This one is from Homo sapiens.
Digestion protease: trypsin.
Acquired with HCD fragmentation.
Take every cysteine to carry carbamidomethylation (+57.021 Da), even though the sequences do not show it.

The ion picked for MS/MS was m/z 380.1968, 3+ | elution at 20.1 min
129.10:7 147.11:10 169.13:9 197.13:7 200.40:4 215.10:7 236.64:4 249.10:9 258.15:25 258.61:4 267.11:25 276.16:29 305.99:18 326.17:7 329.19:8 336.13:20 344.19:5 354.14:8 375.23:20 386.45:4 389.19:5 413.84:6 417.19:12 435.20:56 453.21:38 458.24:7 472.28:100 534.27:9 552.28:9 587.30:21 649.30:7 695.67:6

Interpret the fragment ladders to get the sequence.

The precursor at m/z 380.1968, charge 3+, has a neutral mass of 1137.569 Da.

y series read C-terminus first; origin at water plus a proton (19.018):
y1 147.11: +128.09 = K
y2 276.16: +129.05 = E
y3 375.23: +99.07 = V
y4 472.28: +97.05 = P
y5 587.30: +115.02 = D
Going from the last y ion to the whole peptide (MH+): 551.28 = a gap, not read here

b-ion series, N-terminus onward, starting at 1.007 (a proton):
b2 267.11: +266.10 = maybe E + H; order not shown
b3 354.14: +87.03 = S
b4 453.21: +99.07 = V
b5 552.28: +99.07 = V

These steps get as far as (266.10 Da)SVVDPVEK, leaving the gaps open.

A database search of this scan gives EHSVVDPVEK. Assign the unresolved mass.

266.10 Da is EH, whose residues add up to 266.102.
Its calculated mass is 1137.567 Da, and the precursor gives 1137.569.

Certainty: firm
Ions assigned: {"y1": 147.11, "y2": 276.16, "y3": 375.23, "y4": 472.28, "y4(2+)": 236.64, "y5": 587.30, "b2": 267.11, "b3": 354.14, "b4": 453.21, "b5": 552.28, "y1-18": 129.10, "y2-18": 258.15, "b2-18": 249.10, "b3-18": 336.13, "b4-18": 435.20, "b5-18": 534.27, "b6-18": 649.30, "int(PV-28)": 169.13, "int(PV)": 197.13, "int(VD)": 215.10, "int(PVE)": 326.17}